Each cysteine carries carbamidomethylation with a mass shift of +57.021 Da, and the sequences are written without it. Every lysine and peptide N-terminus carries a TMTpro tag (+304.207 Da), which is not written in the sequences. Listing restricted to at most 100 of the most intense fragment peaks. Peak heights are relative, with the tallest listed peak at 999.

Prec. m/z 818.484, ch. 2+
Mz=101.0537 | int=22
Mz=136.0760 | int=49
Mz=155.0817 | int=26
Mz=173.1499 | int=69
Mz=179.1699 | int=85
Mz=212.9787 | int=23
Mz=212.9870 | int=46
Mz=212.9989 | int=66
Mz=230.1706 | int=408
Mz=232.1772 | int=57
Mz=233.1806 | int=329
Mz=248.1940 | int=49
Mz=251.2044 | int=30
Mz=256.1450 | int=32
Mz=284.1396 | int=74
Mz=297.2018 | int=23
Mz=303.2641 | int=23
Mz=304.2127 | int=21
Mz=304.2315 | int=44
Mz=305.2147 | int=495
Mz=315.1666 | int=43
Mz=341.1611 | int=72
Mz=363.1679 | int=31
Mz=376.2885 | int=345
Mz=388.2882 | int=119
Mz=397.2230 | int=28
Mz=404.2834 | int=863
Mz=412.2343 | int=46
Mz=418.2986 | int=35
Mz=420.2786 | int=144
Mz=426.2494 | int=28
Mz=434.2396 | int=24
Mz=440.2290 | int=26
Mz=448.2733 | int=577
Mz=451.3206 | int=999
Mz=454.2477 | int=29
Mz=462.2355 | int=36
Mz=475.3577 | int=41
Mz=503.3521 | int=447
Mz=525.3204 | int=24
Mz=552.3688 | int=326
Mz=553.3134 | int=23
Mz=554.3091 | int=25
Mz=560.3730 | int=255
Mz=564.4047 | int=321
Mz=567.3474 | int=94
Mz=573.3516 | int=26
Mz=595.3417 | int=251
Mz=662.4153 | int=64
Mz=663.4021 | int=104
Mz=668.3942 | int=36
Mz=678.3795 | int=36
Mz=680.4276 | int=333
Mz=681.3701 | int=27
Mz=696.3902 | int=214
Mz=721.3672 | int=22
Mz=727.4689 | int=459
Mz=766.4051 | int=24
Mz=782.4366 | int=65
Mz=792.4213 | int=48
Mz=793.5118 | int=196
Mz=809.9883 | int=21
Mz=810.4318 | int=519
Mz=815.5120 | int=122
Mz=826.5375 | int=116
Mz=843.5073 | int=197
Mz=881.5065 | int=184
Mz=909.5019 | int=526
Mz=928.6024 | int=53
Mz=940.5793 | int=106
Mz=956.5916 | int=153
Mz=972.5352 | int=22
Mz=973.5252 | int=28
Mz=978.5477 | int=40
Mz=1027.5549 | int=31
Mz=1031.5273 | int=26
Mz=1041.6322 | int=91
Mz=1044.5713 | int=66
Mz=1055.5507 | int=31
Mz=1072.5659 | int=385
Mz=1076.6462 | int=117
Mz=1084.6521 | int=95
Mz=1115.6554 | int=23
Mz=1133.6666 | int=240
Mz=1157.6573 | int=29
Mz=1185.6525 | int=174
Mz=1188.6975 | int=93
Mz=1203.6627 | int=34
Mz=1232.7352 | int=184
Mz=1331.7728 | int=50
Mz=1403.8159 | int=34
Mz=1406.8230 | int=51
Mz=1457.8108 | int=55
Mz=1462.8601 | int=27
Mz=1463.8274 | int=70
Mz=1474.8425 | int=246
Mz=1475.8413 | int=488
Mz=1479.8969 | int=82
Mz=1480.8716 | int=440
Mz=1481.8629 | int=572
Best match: E[+14.0157]FTNVYIK
How sure: 0.90
Modified residues: methylation on E1
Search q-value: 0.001
Measured neutral mass: 1634.953 Da
Residues the ladder does not order: none
Fragment matches:
* 451.3206 = y1
* 564.4047 = y2
* 727.4689 = y3
* 826.5375 = y4
* 940.5793 = y5
* 1041.6322 = y6
* 1188.6975 = y7
* 448.2733 = b1
* 595.3417 = b2
* 696.3902 = b3
* 810.4318 = b4
* 909.5019 = b5
* 1072.5659 = b6
* 1185.6525 = b7
* 678.3795 = b3-H2O
* 792.4213 = b4-H2O
* 420.2786 = a1
* 567.3474 = a2
* 668.3942 = a3
* 782.4366 = a4
* 881.5065 = a5
* 1044.5713 = a6
* 1157.6573 = a7
* 315.1666 = int TNV
* 363.1679 = int FTN
* 462.2355 = int FTNV
* 136.0760 = Y immonium
* 305.2147 = tag ion

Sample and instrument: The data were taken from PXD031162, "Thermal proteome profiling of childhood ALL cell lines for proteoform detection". The sample was sourced from Homo sapiens. Thermal proteome profiling of 20 childhood B cell precursor acute lymphoblastic leukemia cell lines was used to detect functional proteoform groups from peptide melting curves and to link proteoform thermal stability to drug sensitivity. Each TMTpro 16-plex set combines eight heating temperatures (41–63 °C) of two cell lines and was deeply fractionated by HiRIEF before LC-MS/MS. Conditions of this sample: material: cells; health: childhood B cell precursor acute lymphoblastic leukemia; extract: soluble protein after heat treatment; fraction: 56. Protein digestion was performed with trypsin. For these measurements the instrument was Q Exactive HF and fragmentation was done by HCD.